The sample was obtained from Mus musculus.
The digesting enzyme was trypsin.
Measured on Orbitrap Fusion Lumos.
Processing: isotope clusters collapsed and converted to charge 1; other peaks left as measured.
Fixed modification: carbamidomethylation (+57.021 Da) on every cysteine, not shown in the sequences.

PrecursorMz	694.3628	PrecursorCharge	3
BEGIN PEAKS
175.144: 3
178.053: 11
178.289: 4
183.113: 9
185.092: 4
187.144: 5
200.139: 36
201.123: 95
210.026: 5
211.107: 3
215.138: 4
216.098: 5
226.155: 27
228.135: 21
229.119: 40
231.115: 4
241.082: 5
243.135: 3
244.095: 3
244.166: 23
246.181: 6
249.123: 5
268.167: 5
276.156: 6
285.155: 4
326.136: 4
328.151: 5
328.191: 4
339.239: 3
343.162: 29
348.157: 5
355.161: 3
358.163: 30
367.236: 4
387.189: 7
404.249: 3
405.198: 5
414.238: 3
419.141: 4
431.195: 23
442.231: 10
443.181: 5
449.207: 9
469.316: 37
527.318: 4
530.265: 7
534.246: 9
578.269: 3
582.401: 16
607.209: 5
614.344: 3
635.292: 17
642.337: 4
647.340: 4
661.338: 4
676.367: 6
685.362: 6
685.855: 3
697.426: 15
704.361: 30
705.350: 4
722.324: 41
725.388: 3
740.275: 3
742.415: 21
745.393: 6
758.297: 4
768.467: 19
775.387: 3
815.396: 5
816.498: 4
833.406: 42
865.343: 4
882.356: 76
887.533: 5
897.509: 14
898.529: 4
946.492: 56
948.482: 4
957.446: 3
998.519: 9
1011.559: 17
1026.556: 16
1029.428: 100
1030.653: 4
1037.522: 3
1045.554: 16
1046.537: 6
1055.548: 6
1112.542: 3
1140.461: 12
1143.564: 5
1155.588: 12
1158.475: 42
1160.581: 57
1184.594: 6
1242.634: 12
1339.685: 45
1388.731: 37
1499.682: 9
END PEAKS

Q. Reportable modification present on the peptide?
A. Yes, modified as follows: deamidation on N3.

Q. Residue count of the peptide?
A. A total of 19 residues.

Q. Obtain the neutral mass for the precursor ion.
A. 2080.067 Da [(m/z − 1.00728) × 3].

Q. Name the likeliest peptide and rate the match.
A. LKN[Deamidated]GLSQPSEEEADIPKPK [95%]

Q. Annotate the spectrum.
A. 226.16 [y2-H2O], 244.17 [y2], 414.24 [b4], 469.32 [y4], 527.32 [b5], 582.40 [y5], 614.34 [b6], 661.34 [y12-H2O++], 697.43 [y6], 725.39 [b7-NH3], 742.42 [b7], 768.47 [y7], 897.51 [y8], 1026.56 [y9], 1037.52 [b10-H2O], 1055.55 [b10], 1155.59 [y10], 1184.59 [b11], 1242.63 [y11], 1339.69 [y12], 1499.68 [b14]

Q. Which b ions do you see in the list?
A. b4, b5, b6, b7, b10, b11 and b14.

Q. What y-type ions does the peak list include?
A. y2, y4, y5, y6, y7, y8, y9, y10, y11 and y12.

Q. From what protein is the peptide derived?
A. Nucleolar RNA helicase 2 (Ddx21, Q9JIK5), residues 147 to 165.